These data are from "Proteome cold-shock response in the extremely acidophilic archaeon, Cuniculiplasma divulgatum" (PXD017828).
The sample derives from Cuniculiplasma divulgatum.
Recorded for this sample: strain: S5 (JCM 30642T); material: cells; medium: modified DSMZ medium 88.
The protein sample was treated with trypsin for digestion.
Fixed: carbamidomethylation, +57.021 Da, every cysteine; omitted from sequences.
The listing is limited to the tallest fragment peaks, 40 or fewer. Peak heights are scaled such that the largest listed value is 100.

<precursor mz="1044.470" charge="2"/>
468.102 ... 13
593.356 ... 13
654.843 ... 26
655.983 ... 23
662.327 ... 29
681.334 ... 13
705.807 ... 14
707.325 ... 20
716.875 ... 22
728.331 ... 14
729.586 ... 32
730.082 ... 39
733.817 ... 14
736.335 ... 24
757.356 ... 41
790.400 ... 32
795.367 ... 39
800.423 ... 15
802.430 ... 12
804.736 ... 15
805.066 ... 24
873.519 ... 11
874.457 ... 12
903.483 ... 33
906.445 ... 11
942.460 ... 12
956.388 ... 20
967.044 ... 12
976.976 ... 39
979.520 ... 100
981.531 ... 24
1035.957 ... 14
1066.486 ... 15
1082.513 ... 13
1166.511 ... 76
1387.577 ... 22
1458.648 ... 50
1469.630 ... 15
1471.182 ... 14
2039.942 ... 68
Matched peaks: y6 = 795.37, prec-NH3^2 = 1035.96
Leading candidate: NAYGGTEMIENIFNETER - uncertain
Neutral mass: 2086.925 Da